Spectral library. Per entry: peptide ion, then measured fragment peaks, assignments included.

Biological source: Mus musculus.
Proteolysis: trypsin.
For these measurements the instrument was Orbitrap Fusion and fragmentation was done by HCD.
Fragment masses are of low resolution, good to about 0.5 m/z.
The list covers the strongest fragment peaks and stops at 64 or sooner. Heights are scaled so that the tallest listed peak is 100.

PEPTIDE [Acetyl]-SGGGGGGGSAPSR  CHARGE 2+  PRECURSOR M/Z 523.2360
129.07 8%
130.04 11% b1
159.01 8% a2
175.18 10% y1
187.05 100% b2
188.05 19%
228.12 8%
233.09 6%
242.16 9%
262.06 8% y2
290.07 6%
299.06 7%
301.11 8% b4
328.27 6%
350.38 11%
358.71 7%
384.25 5%
392.98 8%
401.22 7%
452.15 8%
458.37 7%
467.21 6%
469.08 6%
472.27 7% b7
513.17 13%
514.12 11%
515.06 6%
545.17 6%
598.34 7% b9-H2O
615.13 5%
616.19 5% b9
656.27 5%
666.35 4%
686.31 6%
699.16 5%
700.19 6%
727.38 15% y9-H2O
728.35 6%
742.46 9%
745.34 6% y9
785.30 7% y10-NH3
805.35 3%
812.29 5%
813.41 11%
814.49 5%
827.25 3%
839.39 3%
912.47 2%
913.44 3%
914.45 3%
915.42 2%
916.67 1%
931.42 1%
Confidence: 99%